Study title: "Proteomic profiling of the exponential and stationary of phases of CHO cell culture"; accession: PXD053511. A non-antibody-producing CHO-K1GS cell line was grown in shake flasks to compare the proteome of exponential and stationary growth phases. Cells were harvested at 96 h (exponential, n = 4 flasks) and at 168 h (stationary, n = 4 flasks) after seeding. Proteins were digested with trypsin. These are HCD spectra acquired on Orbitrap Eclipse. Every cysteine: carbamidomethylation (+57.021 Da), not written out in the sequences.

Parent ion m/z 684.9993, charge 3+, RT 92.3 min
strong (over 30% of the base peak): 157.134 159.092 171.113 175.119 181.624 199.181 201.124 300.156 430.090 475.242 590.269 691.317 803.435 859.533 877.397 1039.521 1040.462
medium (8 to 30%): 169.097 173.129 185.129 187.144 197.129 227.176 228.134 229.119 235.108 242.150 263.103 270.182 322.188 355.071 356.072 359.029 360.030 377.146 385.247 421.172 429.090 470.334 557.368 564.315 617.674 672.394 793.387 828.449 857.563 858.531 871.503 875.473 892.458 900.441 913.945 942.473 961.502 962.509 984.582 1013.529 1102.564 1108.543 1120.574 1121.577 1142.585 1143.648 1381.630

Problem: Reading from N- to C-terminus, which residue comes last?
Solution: Arginine, written R.

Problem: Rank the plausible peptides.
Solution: {"GIVTDSVGGNLYWTDWNR": "almost certain, 99%"}

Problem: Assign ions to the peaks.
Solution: 159.09 -> imm. W, 171.11 -> b2, 175.12 -> y1, 270.18 -> b3, 475.24 -> y3, 590.27 -> y4, 691.32 -> y5, 877.40 -> y6, 900.44 -> b10, 1013.53 -> b11, 1040.46 -> y7, 1381.63 -> y11
Probably co-isolated: AIDIYEQVGTSAMDSPLLK, 3+, precursor 684.35. Ions: 185.13 -> b2, 300.16 -> b3, 470.33 -> y4, 557.37 -> y5, 672.39 -> y6, 803.44 -> y7, 961.50 -> y9